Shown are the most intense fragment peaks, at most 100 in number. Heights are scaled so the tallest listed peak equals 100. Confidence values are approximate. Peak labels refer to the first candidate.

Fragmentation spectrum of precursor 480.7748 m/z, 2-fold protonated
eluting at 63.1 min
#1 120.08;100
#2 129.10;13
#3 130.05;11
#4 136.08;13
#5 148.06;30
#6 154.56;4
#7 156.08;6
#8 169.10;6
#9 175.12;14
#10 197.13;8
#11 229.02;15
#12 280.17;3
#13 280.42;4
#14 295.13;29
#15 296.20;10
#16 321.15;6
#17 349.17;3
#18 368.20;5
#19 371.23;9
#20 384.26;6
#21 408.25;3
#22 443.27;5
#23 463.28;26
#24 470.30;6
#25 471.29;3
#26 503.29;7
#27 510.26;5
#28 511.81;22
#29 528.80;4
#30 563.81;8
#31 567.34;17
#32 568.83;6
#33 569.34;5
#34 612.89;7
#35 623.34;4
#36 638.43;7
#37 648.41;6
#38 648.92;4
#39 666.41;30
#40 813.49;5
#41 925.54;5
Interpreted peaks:
  120.08 Imm-F
  130.05 y1-H2O
  148.06 y1
  197.13 internal PV
  295.13 y2
  296.20 internal PVV
  371.23 b3
  443.27 internal PVVF
  567.34 b5
  648.41 b6-H2O
  666.41 b6
  813.49 b7
Possible sequences:
- KLEPVVFE (95%)
Molecular formula: C46H73N9O13; Theoretical neutral mass: 959.5328 Da; Mass error: +2.4 ppm; Intensity explained: 54%

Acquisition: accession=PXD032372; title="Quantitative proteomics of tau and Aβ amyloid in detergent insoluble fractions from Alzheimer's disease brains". The analysed material came from Homo sapiens. Recorded for this sample: material: frontal cortex; clinical group: Alzheimer's disease. The proteins were cleaved with Lys-N. Peptides were fragmented with HCD and the spectra were recorded on Orbitrap Eclipse.